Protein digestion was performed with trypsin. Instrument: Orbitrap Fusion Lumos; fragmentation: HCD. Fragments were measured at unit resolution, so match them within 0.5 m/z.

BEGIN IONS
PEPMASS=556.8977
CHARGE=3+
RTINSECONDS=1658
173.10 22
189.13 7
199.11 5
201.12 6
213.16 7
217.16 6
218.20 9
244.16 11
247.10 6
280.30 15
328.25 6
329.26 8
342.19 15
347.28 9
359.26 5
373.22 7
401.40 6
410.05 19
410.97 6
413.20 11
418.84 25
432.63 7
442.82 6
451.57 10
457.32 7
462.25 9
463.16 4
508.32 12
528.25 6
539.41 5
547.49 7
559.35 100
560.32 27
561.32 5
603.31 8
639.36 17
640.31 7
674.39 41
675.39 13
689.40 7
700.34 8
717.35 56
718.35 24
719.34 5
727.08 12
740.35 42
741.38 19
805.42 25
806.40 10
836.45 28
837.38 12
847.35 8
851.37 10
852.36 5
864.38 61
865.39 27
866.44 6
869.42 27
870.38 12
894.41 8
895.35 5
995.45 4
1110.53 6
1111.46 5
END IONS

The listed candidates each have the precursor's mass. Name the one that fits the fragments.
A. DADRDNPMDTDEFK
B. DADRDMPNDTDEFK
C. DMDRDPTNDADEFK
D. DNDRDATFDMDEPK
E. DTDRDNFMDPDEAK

Answer: E (DTDRDNFMDPDEAK). Compare the matched b and y ions: 3 for A, 3 for B, 1 for C, 2 for D and 17 for E.

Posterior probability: 0.99
Ion assignments: 189.13 = a2, 199.11 = b2-H2O, 201.12 = y2-NH3, 217.16 = b2, 218.20 = y2, 280.30 = y5^2, 329.26 = y3-H2O, 347.28 = y3, 359.26 = b6^2, 462.25 = y4, 559.35 = y5, 560.32 = y5+i, 603.31 = b5, 674.39 = y6, 675.39 = y6+i, 689.40 = a6, 700.34 = b6-NH3, 717.35 = b6, 718.35 = b6+i, 727.08 = y12^2, 805.42 = y7, 806.40 = y7+i, 847.35 = b7-NH3, 864.38 = b7, 865.39 = b7+i, 995.45 = b8, 1110.53 = b9, 1111.46 = b9+i